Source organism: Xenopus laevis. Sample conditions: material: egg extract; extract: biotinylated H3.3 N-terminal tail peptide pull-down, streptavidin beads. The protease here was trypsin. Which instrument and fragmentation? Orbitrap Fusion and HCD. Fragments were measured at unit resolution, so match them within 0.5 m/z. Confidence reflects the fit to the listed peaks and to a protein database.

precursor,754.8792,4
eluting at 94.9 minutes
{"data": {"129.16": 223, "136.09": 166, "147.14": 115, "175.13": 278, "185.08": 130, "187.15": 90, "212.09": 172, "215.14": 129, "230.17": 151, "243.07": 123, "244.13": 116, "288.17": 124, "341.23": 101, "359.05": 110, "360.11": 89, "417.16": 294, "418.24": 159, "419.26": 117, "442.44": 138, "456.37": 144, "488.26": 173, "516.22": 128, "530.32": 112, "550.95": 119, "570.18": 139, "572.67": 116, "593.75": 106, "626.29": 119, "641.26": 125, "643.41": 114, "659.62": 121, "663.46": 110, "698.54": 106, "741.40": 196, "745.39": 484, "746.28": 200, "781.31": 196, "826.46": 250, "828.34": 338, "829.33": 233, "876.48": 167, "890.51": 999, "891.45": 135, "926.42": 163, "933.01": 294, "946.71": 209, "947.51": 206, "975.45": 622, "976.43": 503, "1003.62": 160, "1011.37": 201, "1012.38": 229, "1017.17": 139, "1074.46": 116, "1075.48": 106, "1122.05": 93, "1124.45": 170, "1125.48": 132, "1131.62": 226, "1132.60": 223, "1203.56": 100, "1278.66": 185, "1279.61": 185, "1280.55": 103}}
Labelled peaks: 147.14 = y1, 243.07 = y2-NH3, 626.29 = b7, 663.46 = b15 2+, 741.40 = b8, 781.31 = y7, 826.46 = b18 2+, 828.34 = b25 3+, 890.51 = b19 2+, 1003.62 = b21 2+, 1011.37 = y9, 1124.45 = y10, 1125.48 = y10 M+1
Leading candidate: ARGGNIGDGGGAADRVINQILTEMDGMSIK, 90%
PTMs: none | Chemical formula: C123H210N40O44S2 | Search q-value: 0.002 | Residues whose order the peaks leave open: A1-G7, G9-R15, V16-N18, T22-E23, M24-D25, G26-I29